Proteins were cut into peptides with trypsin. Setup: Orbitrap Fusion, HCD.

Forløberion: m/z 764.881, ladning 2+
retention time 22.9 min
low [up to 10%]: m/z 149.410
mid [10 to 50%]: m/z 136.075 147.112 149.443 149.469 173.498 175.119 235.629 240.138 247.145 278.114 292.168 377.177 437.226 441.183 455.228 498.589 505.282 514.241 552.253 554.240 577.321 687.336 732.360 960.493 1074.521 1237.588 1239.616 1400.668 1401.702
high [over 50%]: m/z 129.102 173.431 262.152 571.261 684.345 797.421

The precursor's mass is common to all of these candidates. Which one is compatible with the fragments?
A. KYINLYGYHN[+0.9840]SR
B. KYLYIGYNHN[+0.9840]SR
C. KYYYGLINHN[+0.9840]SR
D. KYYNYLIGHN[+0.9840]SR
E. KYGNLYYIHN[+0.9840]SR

Answer: D
b and y ions matched to peaks: 7 for A, 7 for B, 9 for C, 13 for D and 7 for E.

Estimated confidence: 0.99
Labelled peaks: 262.15: y2, 571.26: y5, 684.35: y6, 797.42: y7, 1237.59: y10, 960.49: y8, 1074.52: y9, 1400.67: y11, 136.08: immonium Y, 175.12: y1, 377.18: y3, 514.24: y4, 455.23: b3, 278.11: internal YN, 554.24: y5-NH3, 552.25: b4-NH3, 437.23: b3-H2O, 292.17: b2